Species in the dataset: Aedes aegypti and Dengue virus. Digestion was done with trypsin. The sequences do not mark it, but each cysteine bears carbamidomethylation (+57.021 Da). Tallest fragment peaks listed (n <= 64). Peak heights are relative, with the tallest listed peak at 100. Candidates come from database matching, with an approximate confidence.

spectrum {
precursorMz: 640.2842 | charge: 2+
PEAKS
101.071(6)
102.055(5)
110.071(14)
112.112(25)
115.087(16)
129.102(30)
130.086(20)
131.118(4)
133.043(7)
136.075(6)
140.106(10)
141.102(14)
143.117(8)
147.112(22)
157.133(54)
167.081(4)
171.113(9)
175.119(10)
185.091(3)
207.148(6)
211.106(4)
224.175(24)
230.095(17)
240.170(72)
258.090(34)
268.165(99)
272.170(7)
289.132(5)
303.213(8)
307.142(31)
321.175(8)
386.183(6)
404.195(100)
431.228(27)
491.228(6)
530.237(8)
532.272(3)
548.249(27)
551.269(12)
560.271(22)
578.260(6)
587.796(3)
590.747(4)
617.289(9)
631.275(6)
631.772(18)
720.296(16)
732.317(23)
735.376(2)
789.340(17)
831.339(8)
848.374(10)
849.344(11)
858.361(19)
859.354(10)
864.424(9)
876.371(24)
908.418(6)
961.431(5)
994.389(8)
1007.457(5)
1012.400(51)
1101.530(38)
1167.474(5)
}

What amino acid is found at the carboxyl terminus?
K = lysine.

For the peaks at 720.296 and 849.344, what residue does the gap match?
The peaks are 129.048 apart, matching glutamate (E) with residue mass 129.043.

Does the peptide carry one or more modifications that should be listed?
Yes, as follows: an acetaldehyde adduct on the N-terminus.

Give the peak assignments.
- y1, 147.112
- y2, 307.142
- y3, 404.195
- y4, 491.228
- y5, 548.249
- y7, 720.296
- y8, 849.344
- y9, 1012.400
- b1, 140.106
- b2, 268.165
- b3, 431.228
- b4, 560.271
- b5, 617.289
- b6, 732.317
- b7, 789.340
- b8, 876.371
- y1-H2O, 129.102
- y1-NH3, 130.086
- y2-H2O, 289.132
- y3-H2O, 386.183
- y5-H2O, 530.237
- y9-H2O, 994.389
- b8-H2O, 858.361
- a1, 112.112
- a2, 240.170
- a4, 532.272
- a8, 848.374
- p-H2O(2+), 631.275
- p-NH3(2+), 631.772
- int(SP-H2O), 167.081
- int(SP), 185.091
- int(PC-CO), 230.095
- int(PC), 258.090
- immonium Q, 101.071
- immonium E, 102.055
- immonium C(cam), 133.043
- immonium Y, 136.075

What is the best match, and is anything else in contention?
  [Delta:H(2)C(2)]-IQYEGDGSPCK (prob. 0.90)